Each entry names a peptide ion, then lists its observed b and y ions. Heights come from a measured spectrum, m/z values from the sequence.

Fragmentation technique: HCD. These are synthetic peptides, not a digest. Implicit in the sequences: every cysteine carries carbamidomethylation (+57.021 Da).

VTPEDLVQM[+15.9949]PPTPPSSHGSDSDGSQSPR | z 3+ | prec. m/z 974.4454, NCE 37
> 175.1190(17) (y1)
> 201.1234(10) (b2)
> 272.1717(5) (y2)
> 359.2037(3) (y3)
> 427.2187(18) (b4)
> 615.2607(5) (y12++)
> 631.3158(31) (y6)
> 746.3428(3) (y7)
> 750.8191(11) (y15++)
> 799.3455(87) (y16++)
> 833.3748(20) (y8)
> 849.8693(3) (y17++)
> 898.3957(5) (y18++)
> 946.9221(100) (y19++)
> 1020.4398(3) (y20++)
> 1035.4337(5) (y10)
> 1092.4552(20) (y11)
> 1229.5142(10) (y12)
> 1500.6310(5) (y15)
> 1597.6837(13) (y16)

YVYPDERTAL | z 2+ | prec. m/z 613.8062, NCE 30
> 132.1019(2) (y1)
> 203.1390(1) (y2)
> 263.1390(45) (b2)
> 401.2087(39) (y7++)
> 426.2024(3) (b3)
> 460.2878(3) (y4)
> 482.7404(29) (y8++)
> 589.3304(33) (y5)
> 704.3574(14) (y6)
> 801.4101(100) (y7)
> 964.4734(58) (y8)
> 1063.5419(4) (y9)

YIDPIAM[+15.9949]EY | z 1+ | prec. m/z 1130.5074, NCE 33
> 182.0812(3) (y1)
> 277.1547(15) (b2)
> 311.1237(17) (y2)
> 392.1816(75) (b3)
> 458.1591(53) (y3)
> 489.2344(54) (b4)
> 529.1963(40) (y4)
> 602.3184(20) (b5)
> 642.2803(5) (y5)
> 673.3555(25) (b6)
> 739.3331(100) (y6)
> 820.3909(19) (b7)
> 854.3600(9) (y7)
> 949.4335(9) (b8)

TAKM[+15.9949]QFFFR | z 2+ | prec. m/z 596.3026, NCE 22
> 173.0921(6) (b2)
> 175.1190(8) (y1)
> 301.1870(12) (b3)
> 322.1874(8) (y2)
> 448.2224(6) (b4)
> 469.2558(9) (y3)
> 510.2602(100) (y7++)
> 545.7787(18) (y8++)
> 576.2810(5) (b5)
> 616.3242(9) (y4)
> 723.3494(5) (b6)
> 744.3828(17) (y5)
> 870.4178(3) (b7)
> 891.4182(35) (y6)
> 1017.4863(4) (b8)
> 1019.5131(8) (y7)

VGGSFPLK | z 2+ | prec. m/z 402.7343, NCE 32
> 147.1128(22) (y1)
> 157.0972(16) (b2)
> 214.1186(2) (b3)
> 252.6627(1) (y4++)
> 260.1969(12) (y2)
> 301.1506(1) (b4)
> 357.2496(100) (y3)
> 448.2191(1) (b5)
> 504.3181(10) (y4)
> 591.3501(4) (y5)
> 648.3715(19) (y6)
> 705.3930(97) (y7)

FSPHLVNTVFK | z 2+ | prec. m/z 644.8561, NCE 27
> 147.1128(5) (y1)
> 294.1812(11) (y2)
> 393.2496(1) (y3)
> 398.2110(1) (b7++)
> 448.7349(1) (b8++)
> 469.2194(3) (b4)
> 479.2794(18) (y8++)
> 494.2973(1) (y4)
> 498.2691(1) (b9++)
> 527.8058(100) (y9++)
> 571.3218(9) (y10++)
> 582.3035(4) (b5)
> 608.3402(4) (y5)
> 681.3719(2) (b6)
> 707.4086(10) (y6)
> 795.4148(1) (b7)
> 820.4927(14) (y7)
> 896.4625(2) (b8)
> 957.5516(6) (y8)
> 995.5309(3) (b9)
> 1054.6044(5) (y9)
> 1141.6365(1) (y10)
> 1142.5994(2) (b10)

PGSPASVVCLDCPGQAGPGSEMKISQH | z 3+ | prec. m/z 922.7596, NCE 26
> 155.0815(35) (b2)
> 156.0768(74) (y1)
> 242.1135(56) (b3)
> 284.1353(10) (y2)
> 371.1674(34) (y3)
> 410.2034(44) (b5)
> 480.2344(8) (y8++)
> 484.2514(17) (y4)
> 497.2354(28) (b6)
> 557.2715(67) (y10++)
> 585.7822(66) (y11++)
> 596.3038(45) (b7)
> 612.3464(22) (y5)
> 621.3008(25) (y12++)
> 695.3723(65) (b8)
> 713.8408(8) (y14++)
> 743.3868(17) (y6)
> 762.3672(81) (y15++)
> 842.3825(100) (y16++)
> 855.4029(21) (b9)
> 872.4294(31) (y7)
> 899.8960(27) (y17++)
> 956.4380(22) (y18++)
> 968.4870(22) (b10)
> 1016.4830(18) (y9)
> 1036.4534(53) (y19++)
> 1083.5139(42) (b11)
> 1085.9875(65) (y20++)
> 1113.5358(81) (y10)
> 1135.5217(24) (y21++)
> 1170.5571(93) (y11)
> 1179.0377(29) (y22++)
> 1198.5558(12) (b24++)
> 1214.5563(12) (y23++)
> 1241.5942(57) (y12)
> 1243.5446(46) (b12)
> 1263.0828(35) (y24++)
> 1306.5988(21) (y25++)
> 1523.7271(29) (y15)
> 1596.7145(7) (b16)
> 1653.7360(8) (b17)